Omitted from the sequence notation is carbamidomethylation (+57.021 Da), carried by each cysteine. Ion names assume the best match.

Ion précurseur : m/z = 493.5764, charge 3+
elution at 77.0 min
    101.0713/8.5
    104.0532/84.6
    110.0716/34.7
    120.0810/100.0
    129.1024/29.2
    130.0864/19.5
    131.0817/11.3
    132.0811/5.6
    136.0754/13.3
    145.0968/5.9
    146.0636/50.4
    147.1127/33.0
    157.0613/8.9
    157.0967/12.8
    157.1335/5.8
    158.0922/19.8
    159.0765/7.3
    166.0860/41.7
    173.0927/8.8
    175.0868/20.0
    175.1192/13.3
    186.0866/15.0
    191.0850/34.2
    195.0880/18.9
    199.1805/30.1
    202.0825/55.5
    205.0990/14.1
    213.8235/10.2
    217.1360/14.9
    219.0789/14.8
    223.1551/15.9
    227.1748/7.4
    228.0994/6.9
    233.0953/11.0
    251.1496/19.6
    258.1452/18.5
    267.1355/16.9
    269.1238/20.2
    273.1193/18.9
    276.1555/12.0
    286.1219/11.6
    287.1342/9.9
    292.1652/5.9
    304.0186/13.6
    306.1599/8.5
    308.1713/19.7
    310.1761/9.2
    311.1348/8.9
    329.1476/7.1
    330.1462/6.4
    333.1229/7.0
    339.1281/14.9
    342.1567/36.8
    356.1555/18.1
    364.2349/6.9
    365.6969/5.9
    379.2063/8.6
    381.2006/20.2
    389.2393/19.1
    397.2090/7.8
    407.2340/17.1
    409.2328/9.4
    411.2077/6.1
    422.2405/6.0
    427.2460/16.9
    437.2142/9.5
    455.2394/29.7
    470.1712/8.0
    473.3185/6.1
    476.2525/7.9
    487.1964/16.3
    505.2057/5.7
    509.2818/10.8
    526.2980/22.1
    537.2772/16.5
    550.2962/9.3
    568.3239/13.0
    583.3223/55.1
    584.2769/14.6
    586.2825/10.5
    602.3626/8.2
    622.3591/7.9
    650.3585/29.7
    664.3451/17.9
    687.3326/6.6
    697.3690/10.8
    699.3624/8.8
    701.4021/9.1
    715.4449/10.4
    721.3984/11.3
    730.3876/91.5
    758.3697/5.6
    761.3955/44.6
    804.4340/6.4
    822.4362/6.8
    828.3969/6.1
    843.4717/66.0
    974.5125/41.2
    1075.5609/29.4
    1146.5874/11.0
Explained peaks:
104.0532 → M immonium
110.0716 → H immonium
120.0810 → F immonium
129.1024 → y1-18
130.0864 → y1-17
145.0968 → internal AT-28
147.1127 → y1
158.0922 → internal NA-28
173.0927 → internal AT
186.0866 → internal NA
191.0850 → a2
195.0880 → internal GH
202.0825 → internal SN
205.0990 → internal FG
219.0789 → b2
223.1551 → internal HI-28
233.0953 → internal TM
251.1496 → internal HI
258.1452 → y2-18
269.1238 → internal NAT-18
273.1193 → internal SNA
276.1555 → y2
287.1342 → internal NAT
292.1652 → y5^2
308.1713 → internal GHI
333.1229 → b3
342.1567 → internal FGH
365.6969 → y6^2
389.2393 → y3
422.2405 → y7^2
437.2142 → internal GHIE
455.2394 → internal LFGH
487.1964 → b5-18
505.2057 → b5
526.2980 → y4
583.3223 → y5
730.3876 → y6
843.4717 → y7
974.5125 → y8
1075.5609 → y9
1146.5874 → y10
Suggested sequence: MSNATMLFGHIEK (0.99)
Modified residues: none
Mass error: +1.1 ppm
Matched intensity: 59%
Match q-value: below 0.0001
Source protein: Aminodeoxyfutalosine synthase (mqnE, A0AAI8MKL7)
Residues: 206-218
Precursor neutral mass: 1477.707 Da
Residues the ladder does not order: M1-S2

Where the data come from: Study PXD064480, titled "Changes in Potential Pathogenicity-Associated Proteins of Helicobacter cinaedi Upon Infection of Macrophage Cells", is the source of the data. The biological material was derived from Helicobacter cinaedi CCUG 18818 = ATCC BAA-847. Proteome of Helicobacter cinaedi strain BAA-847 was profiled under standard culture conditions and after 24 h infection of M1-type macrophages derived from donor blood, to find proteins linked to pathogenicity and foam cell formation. Experimental condition: strain: ATCC BAA-847. Protease for the digest: trypsin. Instrument used: Q Exactive HF.